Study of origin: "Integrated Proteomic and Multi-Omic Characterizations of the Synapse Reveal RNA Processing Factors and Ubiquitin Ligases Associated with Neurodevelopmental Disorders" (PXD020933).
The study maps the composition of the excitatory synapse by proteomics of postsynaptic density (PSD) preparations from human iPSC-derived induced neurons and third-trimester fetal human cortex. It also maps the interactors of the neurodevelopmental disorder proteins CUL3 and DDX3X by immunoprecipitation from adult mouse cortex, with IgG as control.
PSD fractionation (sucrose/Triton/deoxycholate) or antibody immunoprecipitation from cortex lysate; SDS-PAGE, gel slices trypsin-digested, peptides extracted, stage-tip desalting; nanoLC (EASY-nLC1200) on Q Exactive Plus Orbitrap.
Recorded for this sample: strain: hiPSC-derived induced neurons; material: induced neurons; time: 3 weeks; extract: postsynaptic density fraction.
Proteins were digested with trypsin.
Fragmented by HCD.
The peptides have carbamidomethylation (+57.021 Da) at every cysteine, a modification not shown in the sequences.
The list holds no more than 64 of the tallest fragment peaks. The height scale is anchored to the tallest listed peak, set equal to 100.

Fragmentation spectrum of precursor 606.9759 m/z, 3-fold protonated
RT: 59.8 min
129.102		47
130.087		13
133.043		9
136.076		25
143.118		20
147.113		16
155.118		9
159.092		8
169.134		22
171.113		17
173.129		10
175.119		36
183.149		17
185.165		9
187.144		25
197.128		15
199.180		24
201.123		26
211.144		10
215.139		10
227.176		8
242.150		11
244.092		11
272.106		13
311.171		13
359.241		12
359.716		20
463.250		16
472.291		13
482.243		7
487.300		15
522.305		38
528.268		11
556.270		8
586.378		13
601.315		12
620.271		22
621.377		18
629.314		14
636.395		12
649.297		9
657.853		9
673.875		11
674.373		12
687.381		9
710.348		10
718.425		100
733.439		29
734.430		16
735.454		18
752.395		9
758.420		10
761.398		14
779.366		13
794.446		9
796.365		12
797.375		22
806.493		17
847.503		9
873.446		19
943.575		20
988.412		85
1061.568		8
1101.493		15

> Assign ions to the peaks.
y1 +R at 175.119, y3 +LA at 359.241, y4 +Y at 522.305, y5 +V at 621.377, y6 +P at 718.425, y6 2+ at 359.716, y9 +DDL at 1061.568, b4 at 528.268, b5 +T at 629.314, b8 +EDD at 988.412, b9 +L at 1101.493, Y immonium at 136.076, W immonium at 159.092

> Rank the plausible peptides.
RAWNTEDDLPVYLAR
Estimated confidence: 99%

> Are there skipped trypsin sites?
1 altogether: after R1.

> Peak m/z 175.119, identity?
m/z 175.119, ion y1, the last residue (R), charge 1+.

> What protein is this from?
Isoform LCRMP-1 of Dihydropyrimidinase-related protein 1 (CRMP1, Q14194-2, Homo sapiens), residues 6 to 20; it is shared, with other genes numbering 2.

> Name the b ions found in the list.
b4, b5, b8 and b9.